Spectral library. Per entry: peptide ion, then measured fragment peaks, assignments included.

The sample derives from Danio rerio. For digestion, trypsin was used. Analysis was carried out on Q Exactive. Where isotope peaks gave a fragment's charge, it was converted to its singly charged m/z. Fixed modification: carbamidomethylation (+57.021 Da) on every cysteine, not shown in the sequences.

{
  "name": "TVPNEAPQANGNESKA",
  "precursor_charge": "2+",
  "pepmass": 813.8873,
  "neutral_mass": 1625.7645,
  "m_z": [101.071, 108.523, 110.072, 129.094, 129.102, 131.696, 147.112, 154.320, 167.081, 173.128, 189.088, 195.076, 201.124, 212.103, 216.134, 217.081, 218.150, 226.119, 244.093, 244.165, 305.182, 315.130, 324.116, 341.145, 367.161, 395.155, 411.430, 412.183, 508.245, 605.295, 689.383, 696.809, 719.325, 798.338, 836.372, 900.520, 922.400, 926.421, 1015.478, 1035.499, 1086.510, 1215.558, 1330.569, 1409.625, 1426.638, 1426.653],
  "ab": [7, 2, 3, 3, 20, 3, 3, 3, 3, 32, 3, 5, 7, 34, 3, 7, 7, 6, 7, 17, 9, 11, 5, 33, 4, 4, 3, 43, 3, 6, 7, 5, 13, 3, 4, 6, 13, 5, 100, 4, 11, 10, 4, 13, 18, 82],
  "annotation": ["Q immonium", "", "", "", "", "", "", "", "", "a2+", "int(ES-CO)", "", "b2+", "int(PN)", "int(SK)", "int(ES)", "y2+", "int(PQ)", "int(NE)", "", "y3+", "int(NEA)", "", "int(PNE)", "", "", "", "int(PNEA)", "y10++", "y6+", "", "", "y7+", "", "", "", "", "", "y10+", "", "y11+", "y12+", "", "b14+", "", "y14+"]
}
Probability correct: 99%

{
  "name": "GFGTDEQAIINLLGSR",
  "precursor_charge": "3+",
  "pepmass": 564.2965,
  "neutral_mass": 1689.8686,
  "m_z": [101.071, 120.081, 129.066, 131.081, 136.075, 157.134, 158.092, 175.119, 177.102, 183.112, 187.144, 199.180, 200.102, 200.139, 201.123, 205.097, 217.082, 228.134, 229.117, 245.077, 245.123, 256.093, 258.109, 262.119, 262.151, 284.135, 296.197, 301.162, 302.146, 319.172, 341.218, 363.167, 369.984, 373.137, 403.148, 415.230, 432.256, 442.173, 444.173, 460.182, 545.340, 589.226, 602.239, 624.260, 642.355, 659.382, 660.271, 670.350, 717.278, 735.288, 755.445, 771.295, 772.466, 783.433, 788.318, 806.330, 868.523, 874.383, 885.552, 901.399, 902.390, 919.408, 956.581, 1146.533],
  "ab": [4, 43, 3, 3, 4, 4, 7, 18, 60, 3, 4, 8, 3, 12, 5, 16, 3, 22, 3, 7, 3, 6, 4, 4, 4, 4, 3, 3, 6, 72, 8, 3, 5, 5, 3, 5, 81, 3, 7, 4, 33, 3, 4, 5, 14, 100, 3, 9, 4, 9, 13, 5, 75, 6, 18, 20, 3, 3, 18, 6, 4, 15, 13, 3],
  "annotation": ["Q immonium", "F immonium", "", "", "", "", "y1-NH3+", "y1+", "a2+", "", "", "", "int(QA)", "int(IN-CO)", "", "b2+", "int(TD)", "int(IN)", "", "int(DE)", "y2-NH3+", "", "int(EQ)", "b3+", "y2+", "", "", "y3-H2O+", "y3-NH3+", "y3+", "int(IIN)", "b4+", "", "int(DEQ)", "int(GTDE)", "y4-NH3+", "y4+", "", "int(DEQA)", "b5-H2O+", "y5+", "b6-H2O+", "", "", "y6-NH3+", "y6+", "", "", "b7-H2O+", "b7+", "y7-NH3+", "", "y7+", "", "b8-H2O+", "b8+", "y8-NH3+", "", "y8+", "b9-H2O+", "b9-NH3+", "b9+", "y9+", "b11+"]
}
Probability correct: 99%